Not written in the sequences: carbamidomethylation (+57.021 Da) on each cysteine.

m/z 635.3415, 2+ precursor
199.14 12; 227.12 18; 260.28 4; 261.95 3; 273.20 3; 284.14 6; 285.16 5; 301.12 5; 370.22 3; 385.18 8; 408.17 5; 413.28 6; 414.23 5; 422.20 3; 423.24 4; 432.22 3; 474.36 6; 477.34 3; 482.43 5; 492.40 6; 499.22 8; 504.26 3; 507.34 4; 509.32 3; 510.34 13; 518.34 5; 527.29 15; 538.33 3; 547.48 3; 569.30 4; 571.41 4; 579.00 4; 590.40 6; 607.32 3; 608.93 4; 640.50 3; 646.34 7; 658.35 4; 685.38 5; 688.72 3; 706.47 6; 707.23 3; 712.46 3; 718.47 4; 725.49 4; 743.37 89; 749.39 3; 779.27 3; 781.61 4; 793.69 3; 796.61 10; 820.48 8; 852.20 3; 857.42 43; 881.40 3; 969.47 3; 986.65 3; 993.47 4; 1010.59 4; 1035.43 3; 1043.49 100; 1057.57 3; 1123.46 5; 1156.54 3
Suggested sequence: LLGENPGDDVLK
Confidence: 99%
Modifications: none | Explained intensity: 68% | Cleavages seen: 9 of 11 | Measured neutral mass: 1268.668 Da | Order not shown by the fragments: G7-D8, D9-V10
Identified fragments: a2 199.14, b2 227.12, y2 260.28, b3 284.14, a4 385.18, b4 413.28, y4 474.36, a5 499.22, b5-H2O 509.32, b5-NH3 510.34, b5 527.29, b6-NH3 607.32, y6 646.34, y7 743.37, b8-NH3 779.27, y8 857.42, y9-NH3 969.47, b10-NH3 993.47, b10 1010.59, y10 1043.49, b11 1123.46, y11 1156.54

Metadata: This sample is of Leishmania donovani origin. Sample conditions: strain: HU3; material: promastigote cells; time: mid-logarithmic growth phase; medium: RPMI with 10% fetal bovine serum and hemin. The enzyme used for digestion was trypsin. Instrument = LTQ Orbitrap Velos. The fragment scans are low resolution (about ±0.5 m/z).